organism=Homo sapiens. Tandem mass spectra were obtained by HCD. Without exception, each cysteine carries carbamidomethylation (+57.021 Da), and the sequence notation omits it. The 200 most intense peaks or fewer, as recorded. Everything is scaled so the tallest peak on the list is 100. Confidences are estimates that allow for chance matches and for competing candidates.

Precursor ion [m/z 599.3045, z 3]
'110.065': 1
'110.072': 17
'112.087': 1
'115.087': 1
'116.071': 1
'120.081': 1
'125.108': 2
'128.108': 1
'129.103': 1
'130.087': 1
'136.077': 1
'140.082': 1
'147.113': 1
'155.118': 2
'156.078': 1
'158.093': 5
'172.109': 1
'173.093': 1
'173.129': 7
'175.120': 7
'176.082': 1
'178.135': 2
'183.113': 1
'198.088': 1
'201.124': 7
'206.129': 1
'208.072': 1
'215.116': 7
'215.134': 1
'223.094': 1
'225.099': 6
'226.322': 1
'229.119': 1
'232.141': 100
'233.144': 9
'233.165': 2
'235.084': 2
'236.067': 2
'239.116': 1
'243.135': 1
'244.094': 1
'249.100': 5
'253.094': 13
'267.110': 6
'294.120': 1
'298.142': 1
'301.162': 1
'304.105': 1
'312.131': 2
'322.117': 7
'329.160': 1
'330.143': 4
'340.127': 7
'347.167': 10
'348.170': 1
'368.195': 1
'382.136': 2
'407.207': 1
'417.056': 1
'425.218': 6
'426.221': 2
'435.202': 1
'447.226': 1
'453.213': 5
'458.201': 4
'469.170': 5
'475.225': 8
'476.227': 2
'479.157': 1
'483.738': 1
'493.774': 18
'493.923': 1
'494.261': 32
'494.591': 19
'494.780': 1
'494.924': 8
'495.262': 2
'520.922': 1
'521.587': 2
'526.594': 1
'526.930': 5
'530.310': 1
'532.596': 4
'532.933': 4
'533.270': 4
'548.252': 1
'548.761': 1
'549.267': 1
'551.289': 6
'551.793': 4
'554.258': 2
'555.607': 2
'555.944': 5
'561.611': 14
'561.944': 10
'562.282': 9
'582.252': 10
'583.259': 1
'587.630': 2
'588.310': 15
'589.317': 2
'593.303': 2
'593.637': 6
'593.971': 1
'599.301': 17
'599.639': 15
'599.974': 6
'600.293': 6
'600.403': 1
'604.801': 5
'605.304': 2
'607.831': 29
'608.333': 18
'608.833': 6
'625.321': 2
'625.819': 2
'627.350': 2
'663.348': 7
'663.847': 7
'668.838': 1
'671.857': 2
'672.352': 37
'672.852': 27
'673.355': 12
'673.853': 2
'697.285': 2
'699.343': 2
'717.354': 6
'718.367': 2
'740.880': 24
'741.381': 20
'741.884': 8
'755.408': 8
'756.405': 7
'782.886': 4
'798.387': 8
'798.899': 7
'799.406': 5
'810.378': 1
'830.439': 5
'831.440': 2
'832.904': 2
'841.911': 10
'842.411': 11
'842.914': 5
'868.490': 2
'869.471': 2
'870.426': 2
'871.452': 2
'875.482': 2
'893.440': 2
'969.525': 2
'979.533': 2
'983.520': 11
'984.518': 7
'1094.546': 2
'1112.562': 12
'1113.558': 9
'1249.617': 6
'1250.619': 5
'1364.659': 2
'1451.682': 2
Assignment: LSDHEIDRLELQN(deam)GR
Assignment confidence: secure
Close rivals: none in contention
Modified residues: deamidation on N13
Chemical formula: C74H122N24O28
Precursor mass error: +3.1 ppm
Matched intensity: 78%
Cleavages seen: 14 of 14
Protein: Tumor necrosis factor receptor superfamily member 1A (TNFRSF1A, P19438)
Residues: 380-394
Precursor neutral mass: 1794.892 Da
Explained peaks:
y1: 175.120
y2: 232.141
y3: 347.167
y4: 475.225
y5: 588.310
y6: 717.354
y7: 830.439
y8(2+): 493.774
y9(2+): 551.289
y10(2+): 607.831
y11(2+): 672.352
y12(2+): 740.880
y12(3+): 494.261
y13(2+): 798.387
y13(3+): 532.596
y14(2+): 841.911
y14(3+): 561.611
b2: 201.124
b4: 453.213
b5: 582.252
b8(2+): 483.738
b10(2+): 604.801
b13(2+): 782.886
y1-17: 158.093
y2-17: 215.116
y3-18: 329.160
y3-17: 330.143
y4-17: 458.201
y6-18: 699.343
y7-17(2+): 407.207
y11-18(2+): 663.348
y14-18(2+): 832.904
b2-18: 183.113
b3-18: 298.142
b4-18: 435.202
a2: 173.129
a4: 425.218
a5: 554.258
parent-18(3+): 593.303
parent(3+): 599.301
internal DH-28: 225.099
internal ID: 229.119
internal HE-28: 239.116
internal EI: 243.135
internal QN(deam): 244.094
internal HE-18: 249.100
internal DH: 253.094
internal HE: 267.110
internal SDH-18: 322.117
internal SDH: 340.127
internal DHE: 382.136
internal SDHE: 469.170
H immonium: 110.072
R-17 immonium: 112.087
y2+i: 233.144
y3+i: 348.170
a4+i: 426.221
y4+i: 476.227
y12(3+)+i: 494.591
y12(3+)+2i: 494.924
y12(3+)+3i: 495.262
y13(3+)+i: 532.933
y13(3+)+2i: 533.270
y9(2+)+i: 551.793
y14(3+)+i: 561.944
y14(3+)+2i: 562.282
b5+i: 583.259
y5+i: 589.317
parent(3+)+i: 599.639
parent(3+)+2i: 599.974
b10(2+)+i: 605.304
y10(2+)+i: 608.333
y10(2+)+2i: 608.833
y11-18(2+)+i: 663.847
y11(2+)+i: 672.852
y11(2+)+2i: 673.355
y11(2+)+3i: 673.853
y12(2+)+i: 741.381
y12(2+)+2i: 741.884
y7+i: 831.440
y14(2+)+i: 842.411
y14(2+)+2i: 842.914